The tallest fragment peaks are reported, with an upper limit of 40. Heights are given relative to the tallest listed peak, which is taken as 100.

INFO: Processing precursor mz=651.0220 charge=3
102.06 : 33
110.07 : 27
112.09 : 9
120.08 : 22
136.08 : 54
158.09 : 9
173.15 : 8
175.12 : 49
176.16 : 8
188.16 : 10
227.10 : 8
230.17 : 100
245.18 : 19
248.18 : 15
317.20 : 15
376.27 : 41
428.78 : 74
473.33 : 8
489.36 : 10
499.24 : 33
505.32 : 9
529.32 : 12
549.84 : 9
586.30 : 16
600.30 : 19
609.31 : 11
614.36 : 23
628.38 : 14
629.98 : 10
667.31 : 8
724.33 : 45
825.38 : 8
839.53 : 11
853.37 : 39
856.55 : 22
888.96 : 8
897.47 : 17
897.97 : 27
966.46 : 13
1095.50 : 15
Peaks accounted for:
E immonium: 102.06
R-NH3 immonium: 112.09
Y immonium: 136.08
y1-NH3: 158.09
y1: 175.12
internal-EP: 227.10
whole tag: 230.17
b1: 317.20
y5 2+: 428.78
y7 2+: 549.84
b3: 609.31
y8 2+: 614.36
b4: 724.33
a5: 825.38
y5-NH3: 839.53
b5: 853.37
y5: 856.55
b6: 966.46
b7: 1095.50
ID: (tmt)-SYEDELEPLK(tmt)NR
Match probability: 99%
Other possibilities: none
Formula: C80[13C]8H141N19[15N]2O28
Theoretical neutral mass: 1950.0464 Da
Error: -1.1 ppm
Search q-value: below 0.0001
Neutral mass: 1950.044 Da
Order not fixed by the main ion series: Y2-E3, P8-N11

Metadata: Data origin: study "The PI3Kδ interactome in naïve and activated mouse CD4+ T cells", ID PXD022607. Sample from Mus musculus. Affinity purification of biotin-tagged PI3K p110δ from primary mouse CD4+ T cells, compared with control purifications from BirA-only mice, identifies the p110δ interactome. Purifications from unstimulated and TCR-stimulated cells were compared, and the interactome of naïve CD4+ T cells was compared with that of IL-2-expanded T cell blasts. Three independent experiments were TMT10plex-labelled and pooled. Proteins were subjected to digestion with trypsin. The instrument was Q Exactive Plus, and the fragmentation method was HCD.